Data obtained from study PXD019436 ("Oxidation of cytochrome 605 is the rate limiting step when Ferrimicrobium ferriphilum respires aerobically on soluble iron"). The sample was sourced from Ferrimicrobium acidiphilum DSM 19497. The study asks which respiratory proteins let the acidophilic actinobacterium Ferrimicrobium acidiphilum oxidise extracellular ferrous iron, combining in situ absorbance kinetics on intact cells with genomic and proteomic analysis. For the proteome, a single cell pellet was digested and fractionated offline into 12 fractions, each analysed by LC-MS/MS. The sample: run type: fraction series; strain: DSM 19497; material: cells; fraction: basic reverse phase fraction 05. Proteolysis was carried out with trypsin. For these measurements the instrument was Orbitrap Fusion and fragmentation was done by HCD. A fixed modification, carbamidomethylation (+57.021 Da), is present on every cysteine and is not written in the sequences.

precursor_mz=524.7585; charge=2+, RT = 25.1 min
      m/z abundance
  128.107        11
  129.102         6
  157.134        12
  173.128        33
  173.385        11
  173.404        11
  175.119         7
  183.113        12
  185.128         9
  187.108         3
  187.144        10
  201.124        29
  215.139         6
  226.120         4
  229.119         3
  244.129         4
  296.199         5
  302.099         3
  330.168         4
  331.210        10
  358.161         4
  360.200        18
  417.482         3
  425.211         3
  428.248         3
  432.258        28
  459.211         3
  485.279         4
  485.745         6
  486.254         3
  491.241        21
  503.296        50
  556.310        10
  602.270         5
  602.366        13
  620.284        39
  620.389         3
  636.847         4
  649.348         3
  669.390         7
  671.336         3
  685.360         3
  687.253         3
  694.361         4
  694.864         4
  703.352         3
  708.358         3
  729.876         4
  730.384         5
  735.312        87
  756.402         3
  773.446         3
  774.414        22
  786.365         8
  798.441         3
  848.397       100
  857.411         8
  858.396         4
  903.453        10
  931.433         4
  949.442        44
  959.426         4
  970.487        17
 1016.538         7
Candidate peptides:
#1 VTLDEMGGAR (prob. 0.99)
Modified residues: none
Monoisotopic mass: 1047.5019 Da
Matched intensity: 56%
Bonds covered: 7 of 9
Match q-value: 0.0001
Protein: Methylmalonyl-CoA carboxyltransferase 12S subunit (FEAC_22110, A0A0D8FUT2)
Residues: 199-208
Organism: Ferrimicrobium acidiphilum
What each peak is:
y1 175.119
y4 360.200
y5 491.241
y6 620.284
y7 735.312
y8 848.397
y9 949.442
b2 201.124
y6-H2O 602.270
y9-H2O 931.433
b2-H2O 183.113
b3-H2O 296.199
a2 173.128
int(TL-CO) 187.144
int(TL) 215.139
int(LD) 229.119
int(TLD) 330.168
int(LDE) 358.161
int(TLDE) 459.211